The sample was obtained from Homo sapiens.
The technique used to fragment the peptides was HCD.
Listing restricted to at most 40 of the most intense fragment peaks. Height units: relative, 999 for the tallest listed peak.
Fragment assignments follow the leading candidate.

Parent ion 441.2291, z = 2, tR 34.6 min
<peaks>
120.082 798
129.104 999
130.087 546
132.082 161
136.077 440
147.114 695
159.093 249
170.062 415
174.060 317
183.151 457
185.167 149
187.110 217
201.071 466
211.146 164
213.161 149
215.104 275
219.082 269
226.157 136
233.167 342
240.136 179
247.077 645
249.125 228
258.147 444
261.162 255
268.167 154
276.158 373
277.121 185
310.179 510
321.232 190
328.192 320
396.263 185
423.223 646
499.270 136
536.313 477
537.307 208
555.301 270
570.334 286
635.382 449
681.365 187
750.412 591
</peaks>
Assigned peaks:
m/z 147.114: y1
m/z 276.158: y2
m/z 423.223: y3
m/z 536.313: y4
m/z 635.382: y5
m/z 750.412: y6
m/z 247.077: b2
m/z 129.104: y1-H2O
m/z 130.087: y1-NH3
m/z 258.147: y2-H2O
m/z 219.082: a2
m/z 185.167: int VL-CO
m/z 187.110: int DV-CO
m/z 213.161: int VL
m/z 215.104: int DV
m/z 233.167: int LF-CO
m/z 249.125: int FE-CO
m/z 261.162: int LF
m/z 277.121: int FE
m/z 328.192: int DVL
m/z 120.082: imm F
Top candidate: MDVLFEK, secure, 99%
Modified residues: none
Calculated monoisotopic mass: 880.4364 Da
Bonds covered: 6 of 6
Precursor neutral mass: 880.444 Da